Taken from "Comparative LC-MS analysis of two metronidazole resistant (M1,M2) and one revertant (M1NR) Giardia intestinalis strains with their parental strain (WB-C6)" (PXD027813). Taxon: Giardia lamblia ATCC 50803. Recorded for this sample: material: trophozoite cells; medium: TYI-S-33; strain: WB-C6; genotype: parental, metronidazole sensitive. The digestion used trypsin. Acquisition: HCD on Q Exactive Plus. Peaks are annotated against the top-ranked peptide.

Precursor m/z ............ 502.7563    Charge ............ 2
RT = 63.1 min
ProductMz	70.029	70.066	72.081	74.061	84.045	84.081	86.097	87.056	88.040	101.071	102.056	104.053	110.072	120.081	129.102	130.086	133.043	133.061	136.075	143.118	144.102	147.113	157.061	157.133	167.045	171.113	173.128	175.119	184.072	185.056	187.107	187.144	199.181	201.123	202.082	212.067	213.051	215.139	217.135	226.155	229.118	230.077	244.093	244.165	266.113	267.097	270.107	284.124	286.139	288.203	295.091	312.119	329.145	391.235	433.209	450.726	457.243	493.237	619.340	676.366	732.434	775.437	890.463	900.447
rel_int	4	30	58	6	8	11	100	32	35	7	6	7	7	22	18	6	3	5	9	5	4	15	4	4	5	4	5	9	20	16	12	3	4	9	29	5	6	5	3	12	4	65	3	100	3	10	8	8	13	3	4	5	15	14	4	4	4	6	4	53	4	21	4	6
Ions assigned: 70.066 is imm(P); 72.081 is imm(V); 84.081 is imm(K-NH3); 86.097 is imm(L/I); 87.056 is a1; 88.040 is imm(D); 120.081 is imm(F); 129.102 is y1-H2O; 130.086 is y1-NH3; 147.113 is y1; 201.123 is int(DL-CO); 202.082 is a2; 212.067 is b2-H2O; 213.051 is b2-NH3; 226.155 is y2-H2O; 229.118 is int(DL); 230.077 is b2; 244.165 is y2; 286.139 is int(GDL); 312.119 is b3-NH3; 329.145 is b3; 391.235 is y3; 433.209 is int(GDLF); 619.340 is y5; 676.366 is y6; 775.437 is y7; 890.463 is y8
Likeliest peptide: NDVGDLFPK, 99%
PTMs: none; Mass error: +0.6 ppm; Share of listed intensity explained: 75%; Bonds covered: 7 of 8; From protein: Aldose reductase (GL50803_007260, A8BGX6); Protein's organism: Giardia intestinalis; Observed mass: 1003.498 Da; Stretches of unproven order: D5-L6